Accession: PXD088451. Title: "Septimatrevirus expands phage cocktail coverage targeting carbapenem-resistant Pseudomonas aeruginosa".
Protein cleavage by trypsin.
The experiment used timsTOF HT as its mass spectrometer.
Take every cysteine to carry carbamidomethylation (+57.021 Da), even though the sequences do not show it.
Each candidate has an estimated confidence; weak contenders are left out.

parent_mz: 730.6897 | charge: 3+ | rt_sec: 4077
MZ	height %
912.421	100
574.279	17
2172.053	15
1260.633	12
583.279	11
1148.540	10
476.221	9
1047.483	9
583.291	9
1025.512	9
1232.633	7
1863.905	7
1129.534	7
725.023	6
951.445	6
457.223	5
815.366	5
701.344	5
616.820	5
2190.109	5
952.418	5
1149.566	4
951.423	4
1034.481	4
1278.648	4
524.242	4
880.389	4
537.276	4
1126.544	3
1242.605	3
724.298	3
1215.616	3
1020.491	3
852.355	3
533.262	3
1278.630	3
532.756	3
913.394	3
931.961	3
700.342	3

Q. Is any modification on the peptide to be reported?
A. No modifications to list.

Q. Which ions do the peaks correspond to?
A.
* 537.276 = y4
* 700.342 = y5 +Y
* 815.366 = y6 +D
* 912.421 = y7 +P
* 1025.512 = y8 +L
* 1126.544 = y9 +T
* 880.389 = b8
* 951.423 = b9 +A
* 476.221 = b9 2+
* 532.756 = b10 2+ +L
* 583.279 = b11 2+ +T
* 1278.648 = b12 +L
* 951.445 = b17 2+
* 1047.483 = b10-NH3
* 524.242 = b10-NH3 2+
* 1148.540 = b11-NH3
* 574.279 = b11-H2O 2+
* 1260.633 = b12-H2O
* 725.023 = parent-NH3 3+
* 533.262 = b10 2+ isotope
* 952.418 = b9 isotope

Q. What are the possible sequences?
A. VQTEHNGNALTLPDYFTNR (0.99)

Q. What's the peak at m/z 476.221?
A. The annotation at m/z 476.221 is b9 2+, which stands for the first 9 residues (VQTEHNGNA), charge 2+.

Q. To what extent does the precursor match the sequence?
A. Theoretical m/z 730.6907; mass error -1.3 ppm.

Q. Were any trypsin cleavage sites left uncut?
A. Missed sites: 0.

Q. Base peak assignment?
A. The peak at m/z 912.421 comes from y7, that is, the last 7 residues (PDYFTNR), charge 1+.